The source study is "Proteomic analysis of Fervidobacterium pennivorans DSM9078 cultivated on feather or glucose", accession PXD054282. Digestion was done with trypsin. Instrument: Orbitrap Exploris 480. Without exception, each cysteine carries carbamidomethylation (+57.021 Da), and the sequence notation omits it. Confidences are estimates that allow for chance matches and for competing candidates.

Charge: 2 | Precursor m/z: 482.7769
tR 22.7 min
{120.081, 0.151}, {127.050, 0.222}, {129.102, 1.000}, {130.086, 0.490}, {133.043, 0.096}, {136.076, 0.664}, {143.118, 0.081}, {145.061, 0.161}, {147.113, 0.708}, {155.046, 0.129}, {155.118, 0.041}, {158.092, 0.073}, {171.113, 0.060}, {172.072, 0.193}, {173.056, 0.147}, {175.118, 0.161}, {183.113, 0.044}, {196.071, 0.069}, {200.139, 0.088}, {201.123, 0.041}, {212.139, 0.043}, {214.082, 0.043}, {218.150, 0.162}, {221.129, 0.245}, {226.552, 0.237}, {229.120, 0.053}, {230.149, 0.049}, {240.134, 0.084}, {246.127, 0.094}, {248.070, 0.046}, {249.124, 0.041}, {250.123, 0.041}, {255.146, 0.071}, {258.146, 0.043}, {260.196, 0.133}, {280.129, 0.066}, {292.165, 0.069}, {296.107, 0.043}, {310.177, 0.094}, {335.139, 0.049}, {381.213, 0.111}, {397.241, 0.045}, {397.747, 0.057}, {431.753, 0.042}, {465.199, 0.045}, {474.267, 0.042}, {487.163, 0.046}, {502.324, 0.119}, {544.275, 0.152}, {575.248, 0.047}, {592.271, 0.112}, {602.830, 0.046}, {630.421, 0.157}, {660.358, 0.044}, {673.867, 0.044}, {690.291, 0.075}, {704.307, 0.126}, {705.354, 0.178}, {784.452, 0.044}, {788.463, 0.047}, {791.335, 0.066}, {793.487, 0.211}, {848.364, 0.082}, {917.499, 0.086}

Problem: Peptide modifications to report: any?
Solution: Negative.

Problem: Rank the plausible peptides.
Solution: GNYKEILK
Match confidence: firm

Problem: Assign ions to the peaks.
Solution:
129.10  y1-18
147.11  y1
136.08  immonium Y
130.09  y1-17
793.49  y6
172.07  b2
705.35  b6
630.42  y5
260.20  y2
155.05  b2-17
502.32  y4
592.27  b5
335.14  b3
575.25  b5-17
397.24  y6(2+)
474.27  precursor-17(2+)

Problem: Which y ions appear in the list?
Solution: y1, y2, y4, y5 and y6.

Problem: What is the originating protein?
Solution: Carbohydrate ABC transporter membrane protein 1, CUT1 family (Ferpe_0194, H9UA02), residues 61 to 68.